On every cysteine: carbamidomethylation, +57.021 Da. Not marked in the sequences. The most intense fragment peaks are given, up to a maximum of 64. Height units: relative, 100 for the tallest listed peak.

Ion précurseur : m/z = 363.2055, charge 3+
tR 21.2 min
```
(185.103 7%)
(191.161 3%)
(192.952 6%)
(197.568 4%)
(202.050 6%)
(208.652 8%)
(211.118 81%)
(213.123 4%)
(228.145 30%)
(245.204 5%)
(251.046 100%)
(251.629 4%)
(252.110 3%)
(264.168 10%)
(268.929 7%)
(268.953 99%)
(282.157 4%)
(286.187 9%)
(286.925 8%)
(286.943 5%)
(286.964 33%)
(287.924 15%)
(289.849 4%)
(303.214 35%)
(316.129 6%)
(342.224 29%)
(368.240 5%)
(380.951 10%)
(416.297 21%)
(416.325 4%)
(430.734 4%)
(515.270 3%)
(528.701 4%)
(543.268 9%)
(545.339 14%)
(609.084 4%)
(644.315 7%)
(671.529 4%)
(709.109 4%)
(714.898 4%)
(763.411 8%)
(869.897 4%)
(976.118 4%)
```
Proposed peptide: ARPW[+31.9898]ELKR, 90%
Modifications: dioxidation on W4; Theoretical neutral mass: 1086.5934 Da; Precursor mass error: +1.1 ppm; Share of listed intensity explained: 36%; Backbone bonds with an ion: 5 of 7; Residues whose order the peaks leave open: A1-R2, K7-R8
Fragment ions:
303.214  y2
416.297  y3
208.652  y3 2+
545.339  y4
763.411  y5
430.734  y6 2+
228.145  b2
543.268  b4
286.187  y2-NH3
264.168  y4-H2O 2+
211.118  b2-NH3
515.270  a4

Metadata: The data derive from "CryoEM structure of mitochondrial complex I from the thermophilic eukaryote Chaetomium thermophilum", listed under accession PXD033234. The sample originates from Thermochaetoides thermophila. Conditions of this sample: material: purified mitochondrial complex I. Protein digestion was performed with trypsin. Mass spectrometer: Orbitrap Fusion Lumos. Fragmentation method: HCD.